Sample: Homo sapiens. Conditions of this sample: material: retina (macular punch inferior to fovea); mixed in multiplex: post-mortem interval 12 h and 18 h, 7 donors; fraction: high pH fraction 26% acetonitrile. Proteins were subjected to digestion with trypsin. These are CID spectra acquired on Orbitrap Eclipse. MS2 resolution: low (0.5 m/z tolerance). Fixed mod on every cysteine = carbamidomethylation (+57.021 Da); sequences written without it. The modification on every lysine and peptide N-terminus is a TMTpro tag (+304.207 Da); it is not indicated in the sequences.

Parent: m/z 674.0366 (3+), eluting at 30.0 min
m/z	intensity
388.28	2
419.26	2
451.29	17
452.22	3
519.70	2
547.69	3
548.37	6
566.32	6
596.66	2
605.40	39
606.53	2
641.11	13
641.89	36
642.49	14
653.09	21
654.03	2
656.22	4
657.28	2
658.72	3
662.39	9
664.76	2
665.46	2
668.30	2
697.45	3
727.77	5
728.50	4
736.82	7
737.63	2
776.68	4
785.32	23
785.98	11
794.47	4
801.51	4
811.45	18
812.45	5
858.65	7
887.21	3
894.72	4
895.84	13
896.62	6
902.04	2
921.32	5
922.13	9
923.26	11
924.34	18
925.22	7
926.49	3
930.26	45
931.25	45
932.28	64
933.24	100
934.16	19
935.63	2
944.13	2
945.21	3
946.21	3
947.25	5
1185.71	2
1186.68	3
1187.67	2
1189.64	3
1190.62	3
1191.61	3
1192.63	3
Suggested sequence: NENKDNMDK, firm
Mass error: +0.1 ppm | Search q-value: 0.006 | Protein match: Heat shock 70 kDa protein 4L (HSPA4L, O95757) | Organism: Homo sapiens | Residues the ladder does not order: N3-K4
Annotated peaks:
388.28	2	?
419.26	2	b1
451.29	17	y1
452.22	3	y1+i
519.70	2	?
547.69	3	?
548.37	6	?
566.32	6	y2
596.66	2	?
605.40	39	b5(2+)
606.53	2	?
641.11	13	?
641.89	36	?
642.49	14	?
653.09	21	?
654.03	2	?
656.22	4	?
657.28	2	?
658.72	3	?
662.39	9	b3 or b6(2+)
664.76	2	?
665.46	2	?
668.30	2	?
697.45	3	y3
727.77	5	?
728.50	4	?
736.82	7	y7(2+)
737.63	2	?
776.68	4	?
785.32	23	b8(2+)
785.98	11	?
794.47	4	?
801.51	4	y8(2+)
811.45	18	y4
812.45	5	y4+i
858.65	7	?
887.21	3	?
894.72	4	?
895.84	13	?
896.62	6	?
902.04	2	?
921.32	5	?
922.13	9	?
923.26	11	?
924.34	18	?
925.22	7	?
926.49	3	y5
930.26	45	?
931.25	45	?
932.28	64	?
933.24	100	?
934.16	19	?
935.63	2	?
944.13	2	?
945.21	3	?
946.21	3	?
947.25	5	?
1185.71	2	?
1186.68	3	?
1187.67	2	?
1189.64	3	?
1190.62	3	?
1191.61	3	?
1192.63	3	?